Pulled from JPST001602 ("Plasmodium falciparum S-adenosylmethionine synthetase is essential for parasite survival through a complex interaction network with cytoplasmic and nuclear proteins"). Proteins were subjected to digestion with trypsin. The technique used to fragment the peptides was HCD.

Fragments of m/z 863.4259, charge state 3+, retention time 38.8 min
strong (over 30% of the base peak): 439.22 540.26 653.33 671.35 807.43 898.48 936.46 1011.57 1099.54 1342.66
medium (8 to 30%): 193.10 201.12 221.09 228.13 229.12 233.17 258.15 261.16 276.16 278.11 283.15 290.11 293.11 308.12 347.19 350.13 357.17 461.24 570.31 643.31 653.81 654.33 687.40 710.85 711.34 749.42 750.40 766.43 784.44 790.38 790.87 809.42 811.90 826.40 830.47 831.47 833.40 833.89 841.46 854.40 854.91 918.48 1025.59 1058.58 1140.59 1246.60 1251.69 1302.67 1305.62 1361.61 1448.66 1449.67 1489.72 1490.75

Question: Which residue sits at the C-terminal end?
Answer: The residue is lysine (K).

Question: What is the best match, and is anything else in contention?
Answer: HVGYLTIGGIESDFYEGPLTYEK (0.99)

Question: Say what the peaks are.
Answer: 276.16 = y_2, 439.22 = y_3, 540.26 = y_4, 750.40 = y_6, 807.43 = y_7, 936.46 = y_8, 1099.54 = y_9, 1246.60 = y_10, 1361.61 = y_11, 1448.66 = y_12, 570.31 = b_5, 671.35 = b_6, 784.44 = b_7, 841.46 = b_8, 898.48 = b_9, 1011.57 = b_10, 1140.59 = b_11, 1342.66 = b_13, 1489.72 = b_14, 258.15 = y_2-18, 653.33 = b_6-18, 766.43 = b_7-18, 193.10 = GY-28 internal, 221.09 = GY internal, 228.13 = IGG internal, 293.11 = YE internal, 357.17 = GGIE internal, 1449.67 = y_12 M+1

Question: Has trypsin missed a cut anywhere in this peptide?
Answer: There are none.

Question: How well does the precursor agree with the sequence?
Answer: Since the calculated m/z is 863.4234, the error works out to +2.9 ppm.